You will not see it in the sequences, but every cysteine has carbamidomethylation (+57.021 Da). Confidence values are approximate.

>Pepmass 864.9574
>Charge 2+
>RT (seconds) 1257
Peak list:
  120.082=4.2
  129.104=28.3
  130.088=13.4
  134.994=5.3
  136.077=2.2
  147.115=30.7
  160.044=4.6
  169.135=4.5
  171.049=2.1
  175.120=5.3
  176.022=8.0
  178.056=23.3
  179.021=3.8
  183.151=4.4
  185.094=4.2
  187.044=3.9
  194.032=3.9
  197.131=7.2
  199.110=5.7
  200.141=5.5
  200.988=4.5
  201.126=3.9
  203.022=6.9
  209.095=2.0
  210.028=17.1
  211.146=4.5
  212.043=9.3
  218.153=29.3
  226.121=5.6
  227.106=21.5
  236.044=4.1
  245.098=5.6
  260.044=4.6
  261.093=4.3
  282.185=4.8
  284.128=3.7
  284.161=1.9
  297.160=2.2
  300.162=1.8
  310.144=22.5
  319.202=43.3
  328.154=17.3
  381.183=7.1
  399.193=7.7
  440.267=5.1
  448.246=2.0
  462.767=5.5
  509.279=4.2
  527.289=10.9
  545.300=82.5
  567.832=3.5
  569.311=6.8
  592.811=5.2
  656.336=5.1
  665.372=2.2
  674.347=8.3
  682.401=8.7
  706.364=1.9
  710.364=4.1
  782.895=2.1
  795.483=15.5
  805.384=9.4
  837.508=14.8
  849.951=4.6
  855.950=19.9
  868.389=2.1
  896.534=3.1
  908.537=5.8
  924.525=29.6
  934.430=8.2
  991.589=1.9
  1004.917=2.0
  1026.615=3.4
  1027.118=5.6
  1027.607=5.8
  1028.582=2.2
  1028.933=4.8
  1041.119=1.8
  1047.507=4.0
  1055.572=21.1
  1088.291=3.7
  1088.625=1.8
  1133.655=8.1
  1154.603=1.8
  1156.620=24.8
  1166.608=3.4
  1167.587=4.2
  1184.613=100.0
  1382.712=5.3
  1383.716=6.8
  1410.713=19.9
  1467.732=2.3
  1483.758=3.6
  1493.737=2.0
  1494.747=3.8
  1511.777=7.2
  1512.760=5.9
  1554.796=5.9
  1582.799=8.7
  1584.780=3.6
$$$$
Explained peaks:
b10+	1184.61
y5+	545.30
y3+	319.20
y1+	147.12
b8+	924.53
y2+	218.15
y1-H2O+	129.10
a10+	1156.62
int. PET-H2O	310.14
int. EP	227.11
b9+	1055.57
b12+	1410.71
p-H2O++	855.95
int. PET	328.15
b7+	795.48
y1-NH3+	130.09
y5-H2O+	527.29
y7+	805.38
b14+	1582.80
b6+	682.40
y6+	674.35
y8+	934.43
int. PETA	399.19
int. PV	197.13
b5+	569.31
a12+ 13C	1383.72
a14+	1554.80
int. EP-CO	199.11
b8++	462.77
y2-H2O+	200.14
a12+	1382.71
b10++	592.81
b4+	440.27
y6-H2O+	656.34
int. PV-CO	169.14
int. EM	261.09
b10-NH3+	1167.59
b2+	185.09
y9+	1047.51
y2-NH3+	201.13
b13-NH3+	1494.75
b10-H2O+	1166.61
a8+	896.53
b6-NH3+	665.37
b14-H2O++	782.90
y4+	448.25
b13-H2O+	1493.74
int. EP-H2O	209.10
b3+	284.16
Shortlist: {"SPVRELLEMEPETAK": "90%"}
Mods: none
Elemental formula: C74H125N19O26S
Calculated monoisotopic mass: 1727.8764 Da
Precursor error: +13.8 ppm
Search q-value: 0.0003
Order not shown by the fragments: S1-P2

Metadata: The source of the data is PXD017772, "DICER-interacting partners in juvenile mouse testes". The sample originates from Mus musculus. Experimental condition: material: testis lysate; time: 17-18 days postpartum; treatment: anti-DICER immunoprecipitation; extract: immunoprecipitate, on-bead trypsin digest. Proteolysis: trypsin. Which instrument and fragmentation? Q Exactive HF-X and HCD.